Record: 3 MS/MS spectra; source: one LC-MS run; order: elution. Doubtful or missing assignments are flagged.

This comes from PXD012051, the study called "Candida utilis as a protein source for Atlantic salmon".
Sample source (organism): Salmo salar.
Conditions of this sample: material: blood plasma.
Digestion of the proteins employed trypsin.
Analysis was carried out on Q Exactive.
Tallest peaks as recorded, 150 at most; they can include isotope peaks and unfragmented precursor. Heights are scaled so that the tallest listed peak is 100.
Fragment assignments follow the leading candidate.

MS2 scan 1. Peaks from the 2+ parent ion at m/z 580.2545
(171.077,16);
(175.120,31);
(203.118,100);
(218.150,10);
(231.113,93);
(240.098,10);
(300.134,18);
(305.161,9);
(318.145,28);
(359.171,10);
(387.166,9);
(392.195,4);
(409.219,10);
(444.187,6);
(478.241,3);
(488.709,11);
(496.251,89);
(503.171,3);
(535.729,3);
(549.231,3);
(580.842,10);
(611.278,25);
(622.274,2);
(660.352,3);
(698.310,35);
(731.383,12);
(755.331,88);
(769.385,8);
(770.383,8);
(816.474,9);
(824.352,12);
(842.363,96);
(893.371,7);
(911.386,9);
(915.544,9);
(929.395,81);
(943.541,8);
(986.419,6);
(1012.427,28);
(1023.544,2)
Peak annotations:
175.120: y1
203.118: a2
231.113: b2
300.134: b3-H2O
305.161: y2-NH3
318.145: b3
387.166: b4-H2O
392.195: y3-NH3
409.219: y3
444.187: b5-H2O
478.241: y4-H2O
496.251: y4
549.231: b6
611.278: y5
698.310: y6
755.331: y7
824.352: y8-H2O
842.363: y8
911.386: y9-H2O
929.395: y9
986.419: y10
Best hit: (+26)-FGSSGSDSSFR, very likely, 85%
Modified residues: an acetaldehyde adduct on the N-terminus
Monoisotopic mass: 1158.4942 Da
Measured neutral mass: 1158.494 Da
Order taken from the database: S9-F10

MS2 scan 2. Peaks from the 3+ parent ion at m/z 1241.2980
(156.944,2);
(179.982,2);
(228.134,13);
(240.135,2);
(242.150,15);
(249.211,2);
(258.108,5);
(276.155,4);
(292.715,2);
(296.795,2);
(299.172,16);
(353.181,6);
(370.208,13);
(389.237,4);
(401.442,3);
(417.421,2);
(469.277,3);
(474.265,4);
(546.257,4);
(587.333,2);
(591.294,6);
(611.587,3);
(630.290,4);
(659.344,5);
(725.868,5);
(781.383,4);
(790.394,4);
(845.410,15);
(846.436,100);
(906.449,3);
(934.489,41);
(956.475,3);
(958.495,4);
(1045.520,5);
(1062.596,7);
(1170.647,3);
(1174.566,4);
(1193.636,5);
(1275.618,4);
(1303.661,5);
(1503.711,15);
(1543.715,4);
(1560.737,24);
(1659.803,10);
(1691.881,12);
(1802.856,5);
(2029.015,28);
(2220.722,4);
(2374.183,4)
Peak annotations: none made
Best hit: no confident match
Measured neutral mass: 3720.872 Da

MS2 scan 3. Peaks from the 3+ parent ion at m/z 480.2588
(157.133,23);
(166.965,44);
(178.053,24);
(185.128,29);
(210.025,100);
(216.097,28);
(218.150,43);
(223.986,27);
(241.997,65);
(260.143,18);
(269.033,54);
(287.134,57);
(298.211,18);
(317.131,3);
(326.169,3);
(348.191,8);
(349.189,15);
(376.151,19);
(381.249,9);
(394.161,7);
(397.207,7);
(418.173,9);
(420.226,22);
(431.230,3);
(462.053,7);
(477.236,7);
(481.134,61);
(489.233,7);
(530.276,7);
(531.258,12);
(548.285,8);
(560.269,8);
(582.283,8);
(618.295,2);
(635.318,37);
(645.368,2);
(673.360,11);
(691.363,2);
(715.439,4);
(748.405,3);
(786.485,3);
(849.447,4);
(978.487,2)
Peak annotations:
157.133: a2
185.128: b2
218.150: y2
287.134: internal-SQA
298.211: b3
348.191: internal-ALY
349.189: y3
376.151: internal-YET-H2O
394.161: internal-YET
418.173: internal-SQAM
420.226: y4
477.236: internal-ALYE
531.258: y5-NH3
548.285: y5
618.295: y6-NH3
635.318: y6
673.360: b6-H2O
691.363: b6
748.405: y7
849.447: y8
978.487: y9
Best hit: LALYETISQAMKA, near certain, 99%
Modified residues: none
Formula: C64H107N15O20S
Monoisotopic mass: 1437.7538 Da
Measured neutral mass: 1437.755 Da
Order taken from the database: L1-A2, K12-A13